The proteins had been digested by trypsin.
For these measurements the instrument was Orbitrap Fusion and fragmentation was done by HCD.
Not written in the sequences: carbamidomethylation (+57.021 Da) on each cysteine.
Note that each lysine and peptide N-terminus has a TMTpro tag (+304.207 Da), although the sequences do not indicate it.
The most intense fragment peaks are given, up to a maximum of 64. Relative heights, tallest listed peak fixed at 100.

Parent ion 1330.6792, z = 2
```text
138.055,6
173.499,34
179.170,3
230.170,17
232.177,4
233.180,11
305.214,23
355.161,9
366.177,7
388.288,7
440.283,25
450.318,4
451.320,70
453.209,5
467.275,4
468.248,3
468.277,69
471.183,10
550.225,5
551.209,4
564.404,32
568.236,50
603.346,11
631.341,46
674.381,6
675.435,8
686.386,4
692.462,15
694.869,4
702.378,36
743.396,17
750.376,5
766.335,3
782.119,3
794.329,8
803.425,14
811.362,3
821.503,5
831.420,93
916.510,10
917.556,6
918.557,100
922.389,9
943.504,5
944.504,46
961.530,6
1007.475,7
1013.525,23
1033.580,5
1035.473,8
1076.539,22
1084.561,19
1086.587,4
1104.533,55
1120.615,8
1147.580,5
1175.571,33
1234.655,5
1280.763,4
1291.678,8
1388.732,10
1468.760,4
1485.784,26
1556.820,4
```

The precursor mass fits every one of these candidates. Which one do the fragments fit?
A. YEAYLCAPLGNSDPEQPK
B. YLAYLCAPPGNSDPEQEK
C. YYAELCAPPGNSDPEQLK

Candidate C.

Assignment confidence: high
Matched peaks:
- 305.214: whole tag
- 355.161: int(PEQ)
- 366.177: int(PPGN)
- 440.283: a1
- 451.320: y1
- 453.209: int(PPGNS)
- 468.248: int(PEQL)
- 468.277: b1
- 471.183: int(PGNSD)
- 564.404: y2
- 568.236: int(PPGNSD)
- 603.346: a2
- 631.341: b2
- 674.381: a3
- 675.435: y3-NH3
- 692.462: y3
- 694.869: y10++
- 702.378: b3
- 743.396: y11++
- 803.425: a4
- 821.503: y4
- 831.420: b4
- 916.510: a5
- 918.557: y5
- 944.504: b5
- 1033.580: y6
- 1076.539: a6
- 1104.533: b6
- 1120.615: y7
- 1147.580: a7
- 1175.571: b7
- 1234.655: y8
- 1291.678: y9
- 1388.732: y10
- 1468.760: y11-NH3
- 1485.784: y11
- 1556.820: y12